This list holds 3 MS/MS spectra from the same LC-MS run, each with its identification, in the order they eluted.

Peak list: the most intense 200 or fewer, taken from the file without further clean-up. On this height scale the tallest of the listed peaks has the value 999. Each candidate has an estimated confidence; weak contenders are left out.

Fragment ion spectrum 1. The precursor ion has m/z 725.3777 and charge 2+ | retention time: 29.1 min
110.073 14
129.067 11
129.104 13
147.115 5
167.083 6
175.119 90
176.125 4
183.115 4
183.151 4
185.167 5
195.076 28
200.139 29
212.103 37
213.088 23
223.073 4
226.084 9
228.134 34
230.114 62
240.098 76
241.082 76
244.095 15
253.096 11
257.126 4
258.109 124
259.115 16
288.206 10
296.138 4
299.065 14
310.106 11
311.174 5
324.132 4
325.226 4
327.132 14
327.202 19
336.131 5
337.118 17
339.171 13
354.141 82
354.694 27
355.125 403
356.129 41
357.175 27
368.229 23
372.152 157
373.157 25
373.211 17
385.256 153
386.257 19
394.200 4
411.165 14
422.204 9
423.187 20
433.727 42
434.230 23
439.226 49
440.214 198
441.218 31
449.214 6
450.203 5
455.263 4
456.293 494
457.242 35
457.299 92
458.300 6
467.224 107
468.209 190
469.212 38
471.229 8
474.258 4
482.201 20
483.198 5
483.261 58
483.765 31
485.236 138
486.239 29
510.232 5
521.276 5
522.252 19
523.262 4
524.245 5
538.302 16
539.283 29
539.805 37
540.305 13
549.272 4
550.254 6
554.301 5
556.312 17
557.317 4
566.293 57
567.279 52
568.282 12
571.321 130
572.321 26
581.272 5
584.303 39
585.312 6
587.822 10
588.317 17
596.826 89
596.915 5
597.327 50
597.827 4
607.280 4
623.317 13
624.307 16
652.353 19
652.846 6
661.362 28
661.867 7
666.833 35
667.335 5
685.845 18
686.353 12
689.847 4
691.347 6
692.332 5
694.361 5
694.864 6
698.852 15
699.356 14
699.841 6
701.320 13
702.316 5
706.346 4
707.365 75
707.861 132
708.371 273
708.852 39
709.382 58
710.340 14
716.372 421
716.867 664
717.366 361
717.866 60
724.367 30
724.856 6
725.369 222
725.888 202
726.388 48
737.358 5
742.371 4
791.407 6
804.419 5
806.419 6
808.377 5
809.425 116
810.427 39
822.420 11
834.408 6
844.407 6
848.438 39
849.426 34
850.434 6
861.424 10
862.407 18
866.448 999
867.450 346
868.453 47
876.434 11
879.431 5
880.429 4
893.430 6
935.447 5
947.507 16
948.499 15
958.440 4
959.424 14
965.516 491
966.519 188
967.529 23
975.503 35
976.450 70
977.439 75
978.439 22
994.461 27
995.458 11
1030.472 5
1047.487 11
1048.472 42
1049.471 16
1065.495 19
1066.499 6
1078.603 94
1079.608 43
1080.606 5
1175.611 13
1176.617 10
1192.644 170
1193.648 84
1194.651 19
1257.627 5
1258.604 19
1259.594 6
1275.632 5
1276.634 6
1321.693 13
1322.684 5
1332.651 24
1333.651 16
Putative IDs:
* QENLVGTHDAPIR, 99%
Calculated mass: 1448.7372 Da | Observed mass: 1448.741 Da
Identified fragments: 175.119 = y1 | 288.206 = y2 | 385.256 = y3 | 456.293 = y4 | 571.321 = y5 | 354.694 = y6^2 | 809.425 = y7 | 866.448 = y8 | 433.727 = y8^2 | 965.516 = y9 | 483.261 = y9^2 | 1078.603 = y10 | 539.805 = y10^2 | 1192.644 = y11 | 596.826 = y11^2 | 1321.693 = y12 | 258.109 = b2 | 372.152 = b3 | 485.236 = b4 | 584.303 = b5 | 742.371 = b7 | 879.431 = b8 | 994.461 = b9 | 1065.495 = b10 | 1275.632 = b12 | 368.229 = y3-NH3 | 691.347 = y6-NH3 | 848.438 = y8-H2O | 849.426 = y8-NH3 | 947.507 = y9-H2O | 948.499 = y9-NH3 | 474.258 = y9-H2O^2 | 1175.611 = y11-NH3 | 587.822 = y11-H2O^2 | 588.317 = y11-NH3^2 | 240.098 = b2-H2O | 241.082 = b2-NH3 | 354.141 = b3-H2O | 355.125 = b3-NH3 | 467.224 = b4-H2O | 468.209 = b4-NH3 | 566.293 = b5-H2O | 567.279 = b5-NH3 | 623.317 = b6-H2O | 861.424 = b8-H2O | 862.407 = b8-NH3 | 976.450 = b9-H2O | 977.439 = b9-NH3 | 1047.487 = b10-H2O | 1048.472 = b10-NH3 | 524.245 = b10-H2O^2 | 1257.627 = b12-H2O | 1258.604 = b12-NH3 | 230.114 = a2 | 457.242 = a4 | 556.312 = a5 | 716.372 = p-H2O^2 | 716.867 = p-NH3^2 | 200.139 = int. NL-CO | 226.084 = int. EN-H2O | 228.134 = int. NL | 244.095 = int. EN | 253.096 = int. HD | 296.138 = int. GTH | 324.132 = int. HDA | 327.202 = int. NLV | 357.175 = int. ENL | 411.165 = int. GTHD | 110.073 = imm H | 176.125 = y1 M+1 | 356.129 = b3-NH3 M+1 | 373.157 = b3 M+1 | 386.257 = y3 M+1 | 434.230 = y8^2 M+1 | 457.299 = y4 M+1 | 458.300 = y4 M+2 | 469.212 = b4-NH3 M+1 | 483.765 = y9^2 M+1 | 486.239 = b4 M+1 | 540.305 = y10^2 M+1 | 557.317 = a5 M+1 | 568.282 = b5-NH3 M+1 | 572.321 = y5 M+1 | 585.312 = b5 M+1 | 597.327 = y11^2 M+1 | 597.827 = y11^2 M+2 | 717.366 = p-NH3^2 M+1 | 717.866 = p-NH3^2 M+2 | 810.427 = y7 M+1 | 850.434 = y8-NH3 M+1 | 867.450 = y8 M+1 | 868.453 = y8 M+2 | 880.429 = b8 M+1 | 966.519 = y9 M+1 | 967.529 = y9 M+2 | 978.439 = b9-NH3 M+1 | 995.458 = b9 M+1 | 1049.471 = b10-NH3 M+1 | 1066.499 = b10 M+1 | 1079.608 = y10 M+1 | 1080.606 = y10 M+2 | 1176.617 = y11-NH3 M+1 | 1193.648 = y11 M+1 | 1194.651 = y11 M+2 | 1276.634 = b12 M+1

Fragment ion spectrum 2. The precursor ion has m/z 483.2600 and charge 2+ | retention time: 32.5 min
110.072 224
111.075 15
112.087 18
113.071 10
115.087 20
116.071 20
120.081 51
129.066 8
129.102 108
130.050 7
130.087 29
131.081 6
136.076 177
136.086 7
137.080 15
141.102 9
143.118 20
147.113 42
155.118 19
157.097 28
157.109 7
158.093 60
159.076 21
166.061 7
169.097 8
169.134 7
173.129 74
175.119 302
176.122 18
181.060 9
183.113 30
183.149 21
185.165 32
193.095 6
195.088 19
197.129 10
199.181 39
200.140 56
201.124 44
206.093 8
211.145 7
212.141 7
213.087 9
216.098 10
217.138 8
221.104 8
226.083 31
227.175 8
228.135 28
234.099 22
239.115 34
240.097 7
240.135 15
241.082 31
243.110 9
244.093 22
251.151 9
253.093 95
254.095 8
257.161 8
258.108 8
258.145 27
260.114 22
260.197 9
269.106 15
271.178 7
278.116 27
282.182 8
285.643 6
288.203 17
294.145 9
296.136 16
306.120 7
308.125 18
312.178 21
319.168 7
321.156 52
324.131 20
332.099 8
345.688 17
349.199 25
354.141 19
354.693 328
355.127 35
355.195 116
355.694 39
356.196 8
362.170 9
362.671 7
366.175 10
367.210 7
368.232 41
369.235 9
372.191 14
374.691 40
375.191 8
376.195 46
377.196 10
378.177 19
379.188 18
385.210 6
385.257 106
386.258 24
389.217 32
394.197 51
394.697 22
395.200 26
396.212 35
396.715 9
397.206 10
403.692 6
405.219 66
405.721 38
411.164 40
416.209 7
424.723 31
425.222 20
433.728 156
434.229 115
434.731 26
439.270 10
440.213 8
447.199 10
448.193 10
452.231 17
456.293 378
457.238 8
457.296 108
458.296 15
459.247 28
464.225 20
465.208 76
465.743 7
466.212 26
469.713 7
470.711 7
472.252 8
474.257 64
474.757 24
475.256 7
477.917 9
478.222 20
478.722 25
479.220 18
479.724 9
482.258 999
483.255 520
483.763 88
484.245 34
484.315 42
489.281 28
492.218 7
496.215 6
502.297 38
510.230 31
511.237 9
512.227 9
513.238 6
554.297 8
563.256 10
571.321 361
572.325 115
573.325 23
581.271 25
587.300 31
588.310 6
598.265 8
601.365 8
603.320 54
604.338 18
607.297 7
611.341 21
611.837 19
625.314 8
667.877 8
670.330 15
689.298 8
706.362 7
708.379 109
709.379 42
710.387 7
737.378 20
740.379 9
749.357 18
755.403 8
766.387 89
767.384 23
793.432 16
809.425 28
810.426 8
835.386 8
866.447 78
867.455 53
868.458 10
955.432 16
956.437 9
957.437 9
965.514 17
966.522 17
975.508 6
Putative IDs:
* VGTHDAPIR, 90%
Calculated mass: 964.5090 Da | Observed mass: 964.505 Da
Identified fragments: 175.119 = y1 | 288.203 = y2 | 385.257 = y3 | 456.293 = y4 | 571.321 = y5 | 708.379 = y6 | 354.693 = y6^2 | 809.425 = y7 | 405.219 = y7^2 | 866.447 = y8 | 433.728 = y8^2 | 157.097 = b2 | 258.145 = b3 | 510.230 = b5 | 581.271 = b6 | 157.109 = y1-H2O | 158.093 = y1-NH3 | 271.178 = y2-NH3 | 368.232 = y3-NH3 | 439.270 = y4-NH3 | 554.297 = y5-NH3 | 345.688 = y6-H2O^2 | 424.723 = y8-H2O^2 | 240.135 = b3-H2O | 492.218 = b5-H2O | 563.256 = b6-H2O | 129.102 = a2 | 474.257 = p-H2O^2 | 965.514 = p | 131.081 = int. GT-CO | 141.102 = int. AP-CO | 159.076 = int. GT | 169.097 = int. AP | 183.149 = int. PI-CO | 211.145 = int. PI | 221.104 = int. TH-H2O | 239.115 = int. TH | 253.093 = int. HD | 282.182 = int. API | 296.136 = int. GTH | 324.131 = int. HDA | 354.141 = int. THD | 397.206 = int. DAPI | 411.164 = int. GTHD | 110.072 = imm H | 112.087 = imm R-NH3 | 111.075 = imm H M+1 | 176.122 = y1 M+1 | 254.095 = int. HD M+1 | 355.195 = y6^2 M+1 | 355.694 = y6^2 M+2 | 356.196 = y6^2 M+3 | 369.235 = y3-NH3 M+1 | 386.258 = y3 M+1 | 405.721 = y7^2 M+1 | 425.222 = y8-H2O^2 M+1 | 434.229 = y8^2 M+1 | 434.731 = y8^2 M+2 | 457.296 = y4 M+1 | 458.296 = y4 M+2 | 474.757 = p-H2O^2 M+1 | 475.256 = p-H2O^2 M+2 | 511.237 = b5 M+1 | 572.325 = y5 M+1 | 573.325 = y5 M+2 | 709.379 = y6 M+1 | 710.387 = y6 M+2 | 810.426 = y7 M+1 | 867.455 = y8 M+1 | 868.458 = y8 M+2 | 966.522 = p M+1

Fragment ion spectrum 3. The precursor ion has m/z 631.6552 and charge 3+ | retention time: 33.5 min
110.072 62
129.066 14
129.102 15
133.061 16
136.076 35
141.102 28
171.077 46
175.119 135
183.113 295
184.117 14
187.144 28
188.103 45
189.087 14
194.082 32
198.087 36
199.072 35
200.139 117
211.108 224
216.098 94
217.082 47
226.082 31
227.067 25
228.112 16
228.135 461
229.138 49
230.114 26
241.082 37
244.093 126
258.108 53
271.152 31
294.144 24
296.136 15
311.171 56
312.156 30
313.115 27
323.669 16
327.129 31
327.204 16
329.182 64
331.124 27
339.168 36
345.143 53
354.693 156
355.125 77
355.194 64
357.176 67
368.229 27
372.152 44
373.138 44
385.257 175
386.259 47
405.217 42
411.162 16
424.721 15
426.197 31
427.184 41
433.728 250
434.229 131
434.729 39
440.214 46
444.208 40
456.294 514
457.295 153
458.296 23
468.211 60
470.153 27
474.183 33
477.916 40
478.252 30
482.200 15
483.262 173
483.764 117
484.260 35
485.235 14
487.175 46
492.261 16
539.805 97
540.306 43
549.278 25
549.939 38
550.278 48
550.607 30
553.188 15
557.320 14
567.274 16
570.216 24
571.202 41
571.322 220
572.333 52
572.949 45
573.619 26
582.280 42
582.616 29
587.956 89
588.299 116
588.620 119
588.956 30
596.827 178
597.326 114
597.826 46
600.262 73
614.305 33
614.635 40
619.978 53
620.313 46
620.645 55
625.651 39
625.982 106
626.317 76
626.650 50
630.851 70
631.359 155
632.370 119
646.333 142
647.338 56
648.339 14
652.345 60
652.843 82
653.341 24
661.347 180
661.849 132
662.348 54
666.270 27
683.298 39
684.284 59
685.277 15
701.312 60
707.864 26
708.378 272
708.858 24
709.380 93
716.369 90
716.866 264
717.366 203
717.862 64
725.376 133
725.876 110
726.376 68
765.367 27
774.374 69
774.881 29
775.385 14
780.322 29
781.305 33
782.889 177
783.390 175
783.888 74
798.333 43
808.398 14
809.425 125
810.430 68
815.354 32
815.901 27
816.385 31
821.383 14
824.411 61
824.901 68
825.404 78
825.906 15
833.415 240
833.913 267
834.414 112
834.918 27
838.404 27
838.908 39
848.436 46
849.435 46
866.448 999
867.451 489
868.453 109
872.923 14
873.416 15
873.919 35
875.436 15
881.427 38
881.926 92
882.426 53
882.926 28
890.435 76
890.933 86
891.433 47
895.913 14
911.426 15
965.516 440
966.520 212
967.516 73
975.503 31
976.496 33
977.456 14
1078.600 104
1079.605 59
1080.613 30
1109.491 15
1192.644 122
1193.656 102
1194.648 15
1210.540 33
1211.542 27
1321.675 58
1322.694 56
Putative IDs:
* LNTDQENLVGTHDAPIR, 99%
Calculated mass: 1891.9388 Da | Observed mass: 1891.944 Da
Identified fragments: 175.119 = y1 | 385.257 = y3 | 456.294 = y4 | 571.322 = y5 | 708.378 = y6 | 354.693 = y6^2 | 809.425 = y7 | 405.217 = y7^2 | 866.448 = y8 | 433.728 = y8^2 | 965.516 = y9 | 483.262 = y9^2 | 1078.600 = y10 | 539.805 = y10^2 | 1192.644 = y11 | 596.827 = y11^2 | 1321.675 = y12 | 661.347 = y12^2 | 725.376 = y13^2 | 782.889 = y14^2 | 833.415 = y15^2 | 890.435 = y16^2 | 228.135 = b2 | 329.182 = b3 | 444.208 = b4 | 701.312 = b6 | 815.354 = b7 | 368.229 = y3-NH3 | 848.436 = y8-H2O | 424.721 = y8-H2O^2 | 652.345 = y12-H2O^2 | 716.369 = y13-H2O^2 | 716.866 = y13-NH3^2 | 774.374 = y14-NH3^2 | 824.411 = y15-H2O^2 | 824.901 = y15-NH3^2 | 881.427 = y16-H2O^2 | 881.926 = y16-NH3^2 | 211.108 = b2-NH3 | 311.171 = b3-H2O | 312.156 = b3-NH3 | 426.197 = b4-H2O | 427.184 = b4-NH3 | 683.298 = b6-H2O | 684.284 = b6-NH3 | 798.333 = b7-NH3 | 200.139 = a2 | 625.651 = p-H2O^3 | 625.982 = p-NH3^3 | 188.103 = int. NT-CO | 189.087 = int. TD-CO | 198.087 = int. NT-H2O | 199.072 = int. TD-H2O | 216.098 = int. NT | 217.082 = int. TD | 230.114 = int. QE-CO | 244.093 = int. DQ | 258.108 = int. QE | 296.136 = int. GTH | 313.115 = int. NTD-H2O | 327.129 = int. TDQ-H2O | 327.204 = int. NLV | 331.124 = int. NTD | 339.168 = int. ENL-H2O | 345.143 = int. TDQ | 355.125 = int. DQE-H2O | 357.176 = int. ENL | 372.152 = int. QEN | 373.138 = int. DQE | 411.162 = int. GTHD | 474.183 = int. TDQE | 485.235 = int. QENL | 487.175 = int. DQEN | 110.072 = imm H | 229.138 = b2 M+1 | 355.194 = y6^2 M+1 | 386.259 = y3 M+1 | 434.229 = y8^2 M+1 | 434.729 = y8^2 M+2 | 457.295 = y4 M+1 | 458.296 = y4 M+2 | 483.764 = y9^2 M+1 | 540.306 = y10^2 M+1 | 597.326 = y11^2 M+1 | 597.826 = y11^2 M+2 | 626.317 = p-NH3^3 M+1 | 626.650 = p-NH3^3 M+2 | 652.843 = y12-H2O^2 M+1 | 653.341 = y12-H2O^2 M+2 | 661.849 = y12^2 M+1 | 662.348 = y12^2 M+2 | 709.380 = y6 M+1 | 717.366 = y13-NH3^2 M+1 | 717.862 = y13-NH3^2 M+2 | 725.876 = y13^2 M+1 | 726.376 = y13^2 M+2 | 774.881 = y14-NH3^2 M+1 | 775.385 = y14-NH3^2 M+2 | 783.390 = y14^2 M+1 | 783.888 = y14^2 M+2 | 810.430 = y7 M+1 | 825.404 = y15-NH3^2 M+1 | 825.906 = y15-NH3^2 M+2 | 833.913 = y15^2 M+1 | 834.414 = y15^2 M+2 | 834.918 = y15^2 M+3 | 849.435 = y8-H2O M+1 | 867.451 = y8 M+1 | 868.453 = y8 M+2 | 882.426 = y16-NH3^2 M+1 | 882.926 = y16-NH3^2 M+2 | 890.933 = y16^2 M+1 | 891.433 = y16^2 M+2 | 966.520 = y9 M+1 | 967.516 = y9 M+2 | 1079.605 = y10 M+1 | 1080.613 = y10 M+2 | 1193.656 = y11 M+1

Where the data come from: The sample was obtained from Homo sapiens. The peptide ions were fragmented by HCD.